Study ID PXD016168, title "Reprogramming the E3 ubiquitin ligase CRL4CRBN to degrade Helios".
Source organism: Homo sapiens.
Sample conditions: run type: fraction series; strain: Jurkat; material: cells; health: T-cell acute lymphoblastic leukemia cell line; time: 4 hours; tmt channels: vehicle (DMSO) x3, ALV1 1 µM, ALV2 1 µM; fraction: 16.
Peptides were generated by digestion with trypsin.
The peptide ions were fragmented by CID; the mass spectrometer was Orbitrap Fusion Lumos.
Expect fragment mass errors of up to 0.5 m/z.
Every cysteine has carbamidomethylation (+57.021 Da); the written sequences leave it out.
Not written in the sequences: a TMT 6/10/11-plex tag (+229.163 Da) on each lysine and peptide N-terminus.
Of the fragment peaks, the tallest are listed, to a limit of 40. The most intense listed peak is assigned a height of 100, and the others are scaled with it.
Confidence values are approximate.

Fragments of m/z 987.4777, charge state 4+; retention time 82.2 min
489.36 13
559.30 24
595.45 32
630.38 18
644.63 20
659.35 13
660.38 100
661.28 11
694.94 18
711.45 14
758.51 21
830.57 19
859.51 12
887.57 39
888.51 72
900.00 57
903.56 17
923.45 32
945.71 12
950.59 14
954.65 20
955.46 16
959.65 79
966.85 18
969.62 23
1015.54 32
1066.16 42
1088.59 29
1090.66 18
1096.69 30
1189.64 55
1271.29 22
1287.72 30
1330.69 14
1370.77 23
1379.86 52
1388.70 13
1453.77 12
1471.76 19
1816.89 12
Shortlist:
1. SATPATDGSATPATDGSVTPATDGSITPATDGSVTPATDR [0.90]
Mods: only the fixed ones; Chemical formula: C159[13C]4H265N44[15N]O68; Calculated monoisotopic mass: 3945.8766 Da; Precursor error: +1.3 ppm; Explained intensity: 60%; Bonds covered: 13 of 39; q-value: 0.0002; Protein: CaM kinase-like vesicle-associated protein (CAMKV, Q8NCB2); Protein positions: 385-424; Order taken from the database: S1-T3, P4-T6, D7-A10, P12-S17, A21-I26, P28-D31, G32-V34, P36-R40
Fragment assignments: 559.30 [y5]; 660.38 [y6]; 903.56 [y9]; 1287.72 [y13]; 644.63 [y13++]; 1388.70 [y14]; 694.94 [y14++]; 966.85 [y20++]; 1015.54 [y21++]; 1066.16 [y22++]; 1379.86 [y29++]; 489.36 [b3]; 758.51 [b6]; 1088.59 [b10]; 1189.64 [b11]; 595.45 [b11++]; 859.51 [b17++]; 1816.89 [b18]; 959.65 [b19++]; 1330.69 [b27++]; 1271.29 [b26-H2O++]; 661.28 [y6 iso1]